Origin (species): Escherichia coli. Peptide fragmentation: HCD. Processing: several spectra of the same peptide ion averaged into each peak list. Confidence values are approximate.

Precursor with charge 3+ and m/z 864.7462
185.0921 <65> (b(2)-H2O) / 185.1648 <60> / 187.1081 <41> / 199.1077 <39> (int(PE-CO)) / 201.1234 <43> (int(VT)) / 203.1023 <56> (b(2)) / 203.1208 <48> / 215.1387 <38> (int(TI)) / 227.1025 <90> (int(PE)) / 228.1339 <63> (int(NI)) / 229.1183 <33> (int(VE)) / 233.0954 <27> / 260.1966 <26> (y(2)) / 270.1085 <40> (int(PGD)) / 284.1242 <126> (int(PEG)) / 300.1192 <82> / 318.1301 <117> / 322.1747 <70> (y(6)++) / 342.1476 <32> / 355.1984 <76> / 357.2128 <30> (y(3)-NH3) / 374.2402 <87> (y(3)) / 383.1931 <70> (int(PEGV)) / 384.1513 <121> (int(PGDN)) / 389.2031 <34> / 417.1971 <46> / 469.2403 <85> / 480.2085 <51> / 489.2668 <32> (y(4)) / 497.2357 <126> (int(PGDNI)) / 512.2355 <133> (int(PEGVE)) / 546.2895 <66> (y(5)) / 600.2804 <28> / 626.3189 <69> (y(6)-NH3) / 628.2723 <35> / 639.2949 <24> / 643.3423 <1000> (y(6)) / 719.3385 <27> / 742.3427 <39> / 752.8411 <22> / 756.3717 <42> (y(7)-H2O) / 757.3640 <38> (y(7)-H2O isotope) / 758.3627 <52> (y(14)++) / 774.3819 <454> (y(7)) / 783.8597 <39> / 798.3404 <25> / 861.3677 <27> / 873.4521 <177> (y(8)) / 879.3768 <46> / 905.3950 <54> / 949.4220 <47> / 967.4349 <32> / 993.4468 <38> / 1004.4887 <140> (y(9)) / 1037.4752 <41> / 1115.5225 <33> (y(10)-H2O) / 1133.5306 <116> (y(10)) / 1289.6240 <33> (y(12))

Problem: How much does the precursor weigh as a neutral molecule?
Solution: Neutral mass = 3 × (m/z − 1.00728) = 2591.217 Da.

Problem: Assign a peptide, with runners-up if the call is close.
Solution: TTD[Methylthio]VTGTIELPEGVEMVMPGDNIK
Chance of being right: 99%
Other possibilities: none found

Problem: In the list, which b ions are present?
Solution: b2.